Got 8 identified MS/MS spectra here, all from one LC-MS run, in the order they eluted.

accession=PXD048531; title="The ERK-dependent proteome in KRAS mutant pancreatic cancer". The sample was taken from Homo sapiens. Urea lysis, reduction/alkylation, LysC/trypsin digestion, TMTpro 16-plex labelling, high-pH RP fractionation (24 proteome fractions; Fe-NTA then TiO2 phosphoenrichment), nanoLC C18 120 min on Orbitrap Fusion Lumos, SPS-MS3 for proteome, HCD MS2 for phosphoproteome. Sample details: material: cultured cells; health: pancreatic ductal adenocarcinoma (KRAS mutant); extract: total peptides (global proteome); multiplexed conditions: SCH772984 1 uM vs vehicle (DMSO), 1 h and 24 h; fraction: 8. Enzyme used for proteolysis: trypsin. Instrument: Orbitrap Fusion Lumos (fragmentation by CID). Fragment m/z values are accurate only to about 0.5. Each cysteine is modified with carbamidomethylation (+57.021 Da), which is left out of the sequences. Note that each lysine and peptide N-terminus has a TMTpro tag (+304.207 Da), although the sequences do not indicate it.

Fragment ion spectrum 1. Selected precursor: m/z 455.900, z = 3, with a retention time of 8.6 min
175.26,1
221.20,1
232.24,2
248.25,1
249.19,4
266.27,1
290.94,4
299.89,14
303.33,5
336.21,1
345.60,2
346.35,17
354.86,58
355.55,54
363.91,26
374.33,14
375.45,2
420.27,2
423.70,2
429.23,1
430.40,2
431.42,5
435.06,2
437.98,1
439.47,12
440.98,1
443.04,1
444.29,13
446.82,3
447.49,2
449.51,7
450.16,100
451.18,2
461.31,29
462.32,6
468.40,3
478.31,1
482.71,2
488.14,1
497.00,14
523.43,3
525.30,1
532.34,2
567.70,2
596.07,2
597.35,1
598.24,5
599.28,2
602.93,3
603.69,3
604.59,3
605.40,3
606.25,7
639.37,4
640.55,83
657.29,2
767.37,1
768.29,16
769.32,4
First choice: YGDQHSAAGR [99%]
Explained intensity: 52%; Neutral mass: 1364.678 Da
Peak annotations: 299.89 y6++, 303.33 y3, 354.86 y7-H2O++, 363.91 y7++, 374.33 y4, 375.45 y4 isotope, 444.29 b5-H2O++ or y5-NH3, 461.31 y5, 462.32 y5 isotope, 468.40 b1, 497.00 b6++, 598.24 y6, 599.28 y6 isotope, 640.55 b3, 768.29 b4, 769.32 b4 isotope

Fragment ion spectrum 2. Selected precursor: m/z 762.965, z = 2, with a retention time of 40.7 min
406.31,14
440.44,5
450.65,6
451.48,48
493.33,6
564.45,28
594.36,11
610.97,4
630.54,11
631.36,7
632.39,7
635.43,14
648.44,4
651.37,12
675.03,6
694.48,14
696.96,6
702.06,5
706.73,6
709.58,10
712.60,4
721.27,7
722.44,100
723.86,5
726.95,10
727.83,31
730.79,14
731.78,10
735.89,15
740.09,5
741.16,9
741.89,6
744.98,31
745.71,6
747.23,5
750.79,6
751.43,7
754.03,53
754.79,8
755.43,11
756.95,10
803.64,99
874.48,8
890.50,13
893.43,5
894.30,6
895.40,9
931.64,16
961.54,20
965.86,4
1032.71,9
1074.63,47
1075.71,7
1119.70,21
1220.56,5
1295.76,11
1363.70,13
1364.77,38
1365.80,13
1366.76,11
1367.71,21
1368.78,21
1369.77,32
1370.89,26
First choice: TSTGAPAAIK [99%]
Explained intensity: 52%; Neutral mass: 1523.915 Da
Peak annotations: 406.31 b1, 451.48 y1, 493.33 b2, 564.45 y2, 594.36 b3, 635.43 y3, 651.37 b4, 694.48 a5, 722.44 b5, 754.03 precursor-H2O++, 803.64 y5, 874.48 y6, 890.50 b7, 931.64 y7, 961.54 b8, 1032.71 y8, 1074.63 b9, 1075.71 b9 isotope, 1119.70 y9

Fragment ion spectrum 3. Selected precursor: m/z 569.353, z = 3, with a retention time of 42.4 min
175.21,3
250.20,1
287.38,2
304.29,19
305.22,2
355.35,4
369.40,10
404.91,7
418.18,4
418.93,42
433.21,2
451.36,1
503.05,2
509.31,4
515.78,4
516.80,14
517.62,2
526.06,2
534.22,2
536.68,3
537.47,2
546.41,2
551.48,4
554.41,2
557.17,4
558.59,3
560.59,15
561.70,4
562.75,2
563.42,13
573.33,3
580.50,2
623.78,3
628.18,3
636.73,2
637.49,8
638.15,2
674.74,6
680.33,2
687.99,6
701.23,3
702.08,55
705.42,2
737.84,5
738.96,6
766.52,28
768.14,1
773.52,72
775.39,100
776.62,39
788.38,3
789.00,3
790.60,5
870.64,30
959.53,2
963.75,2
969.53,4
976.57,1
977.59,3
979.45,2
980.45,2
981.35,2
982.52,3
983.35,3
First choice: KVPVIQEER [99%]
Explained intensity: 50%; Neutral mass: 1705.037 Da
Peak annotations: 175.21 y1, 304.29 y2, 369.40 b1++, 418.93 b2++, 516.80 b4++, 563.42 precursor-H2O+++, 637.49 b6++, 702.08 b7++, 737.84 b1, 766.52 b8++, 773.52 y6, 870.64 y7

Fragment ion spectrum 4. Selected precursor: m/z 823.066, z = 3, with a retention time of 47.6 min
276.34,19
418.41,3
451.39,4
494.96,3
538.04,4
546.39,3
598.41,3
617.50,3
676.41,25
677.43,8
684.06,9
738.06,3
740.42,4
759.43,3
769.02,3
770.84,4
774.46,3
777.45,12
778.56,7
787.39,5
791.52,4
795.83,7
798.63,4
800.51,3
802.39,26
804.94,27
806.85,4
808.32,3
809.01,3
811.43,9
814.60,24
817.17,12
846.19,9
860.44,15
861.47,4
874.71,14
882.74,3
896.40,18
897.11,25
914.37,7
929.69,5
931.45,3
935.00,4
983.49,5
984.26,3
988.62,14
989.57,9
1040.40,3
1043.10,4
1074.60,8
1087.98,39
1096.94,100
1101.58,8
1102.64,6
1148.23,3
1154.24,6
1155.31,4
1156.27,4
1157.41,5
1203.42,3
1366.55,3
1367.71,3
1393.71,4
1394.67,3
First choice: LQAQDAGIYECHTPSTDTR [99%]
Explained intensity: 59%; Neutral mass: 2466.176 Da
Peak annotations: 276.34 y2, 418.41 b1, 538.04 y9++, 546.39 b2, 617.50 b3, 676.41 y6, 677.43 y6 isotope, 684.06 y11++, 740.42 y12++, 759.43 y7-H2O, 777.45 y7, 778.56 y7 isotope, 817.17 precursor-H2O+++, 846.19 b12++, 860.44 b5, 861.47 b5 isotope, 896.40 b13++ or y8-H2O, 931.45 b6, 988.62 b7 or b15++, 1074.60 y9, 1087.98 b17-H2O++ or b17-NH3++, 1096.94 b17++, 1101.58 b8, 1102.64 b8 isotope, 1366.55 y11, 1367.71 y11 isotope, 1393.71 b10, 1394.67 b10 isotope

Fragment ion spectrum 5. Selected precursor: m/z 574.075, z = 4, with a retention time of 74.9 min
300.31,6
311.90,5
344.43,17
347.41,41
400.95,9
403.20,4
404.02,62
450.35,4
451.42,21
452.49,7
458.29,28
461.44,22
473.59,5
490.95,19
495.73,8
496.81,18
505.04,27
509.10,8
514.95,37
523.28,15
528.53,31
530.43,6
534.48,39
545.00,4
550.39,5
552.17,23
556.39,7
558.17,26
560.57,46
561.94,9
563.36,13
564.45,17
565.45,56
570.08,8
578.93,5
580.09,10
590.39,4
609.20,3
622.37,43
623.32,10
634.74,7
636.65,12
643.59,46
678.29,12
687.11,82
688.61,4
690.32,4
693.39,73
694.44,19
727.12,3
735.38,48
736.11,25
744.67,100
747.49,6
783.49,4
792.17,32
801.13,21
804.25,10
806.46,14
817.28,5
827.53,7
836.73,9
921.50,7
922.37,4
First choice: FAVALDSEQNNIHVK [99%]
Explained intensity: 59%; Neutral mass: 2292.271 Da
Peak annotations: 344.43 y3++, 400.95 y4++, 451.42 y1, 452.49 y1 isotope, 458.29 y9+++ or y5++, 461.44 b6++, 496.81 y10+++, 505.04 b7++, 514.95 y6++, 523.28 b2, 534.48 y11+++, 550.39 y2, 558.17 y12+++, 560.57 b8-H2O++, 578.93 y7++, 622.37 b3, 623.32 b3 isotope, 643.59 y8++, 687.11 y9++, 690.32 b10++, 693.39 b4, 694.44 b4 isotope, 744.67 y10++, 747.49 b11++, 783.49 y4-NH3, 801.13 y11++, 804.25 b12++, 806.46 b5, 836.73 y12++

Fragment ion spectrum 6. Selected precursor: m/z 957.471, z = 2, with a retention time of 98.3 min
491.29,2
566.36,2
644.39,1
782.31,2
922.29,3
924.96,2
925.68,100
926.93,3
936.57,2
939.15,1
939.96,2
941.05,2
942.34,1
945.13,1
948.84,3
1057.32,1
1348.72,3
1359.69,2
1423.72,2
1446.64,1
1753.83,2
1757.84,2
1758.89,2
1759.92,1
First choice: WYQM(+15.99)GAYQPFFR [90%]
Explained intensity: 5%; Neutral mass: 1912.927 Da
Peak annotations: 491.29 b1, 566.36 y4, 1348.72 b8

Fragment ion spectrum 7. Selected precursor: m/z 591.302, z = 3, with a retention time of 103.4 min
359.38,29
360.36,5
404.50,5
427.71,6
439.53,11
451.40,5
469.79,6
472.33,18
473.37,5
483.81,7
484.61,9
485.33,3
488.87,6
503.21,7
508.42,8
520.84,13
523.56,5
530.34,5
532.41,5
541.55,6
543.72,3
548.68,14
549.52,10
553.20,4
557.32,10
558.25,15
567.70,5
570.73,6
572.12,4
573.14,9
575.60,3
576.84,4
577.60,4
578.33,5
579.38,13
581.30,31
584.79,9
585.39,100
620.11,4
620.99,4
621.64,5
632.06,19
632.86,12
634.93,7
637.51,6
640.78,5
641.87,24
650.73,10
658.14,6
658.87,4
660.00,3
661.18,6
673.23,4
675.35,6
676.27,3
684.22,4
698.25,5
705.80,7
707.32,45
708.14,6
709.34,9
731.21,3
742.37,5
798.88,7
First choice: WAFSCGTWLPSR [90%]
Explained intensity: 38%; Neutral mass: 1770.884 Da
Peak annotations: 359.38 y3, 360.36 y3 isotope, 472.33 y4, 473.37 y4 isotope, 558.25 b7++, 585.39 precursor-H2O+++, 650.73 b8++, 707.32 b9++, 709.34 b3

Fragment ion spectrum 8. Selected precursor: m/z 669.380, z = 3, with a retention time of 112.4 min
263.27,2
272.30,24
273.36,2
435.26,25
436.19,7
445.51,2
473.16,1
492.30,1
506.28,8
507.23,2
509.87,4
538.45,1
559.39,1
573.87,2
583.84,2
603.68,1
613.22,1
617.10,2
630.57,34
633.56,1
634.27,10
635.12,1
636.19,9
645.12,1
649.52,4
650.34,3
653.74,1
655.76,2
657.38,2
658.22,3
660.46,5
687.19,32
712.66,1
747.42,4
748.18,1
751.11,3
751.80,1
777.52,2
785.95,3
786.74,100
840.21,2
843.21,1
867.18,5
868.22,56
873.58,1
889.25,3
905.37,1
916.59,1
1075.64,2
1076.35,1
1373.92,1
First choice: DLATALEQLLQAYPR [90%]
Explained intensity: 81%; Neutral mass: 2005.118 Da
Peak annotations: 272.30 y2, 435.26 y3, 436.19 y3 isotope, 506.28 y4, 507.23 y4 isotope, 509.87 b7++, 573.87 b8++, 630.57 b9++, 634.27 y5, 635.12 y5 isotope, 687.19 b10++, 747.42 y6, 751.11 b11++, 777.52 b12-H2O++, 786.74 b12++, 868.22 b13++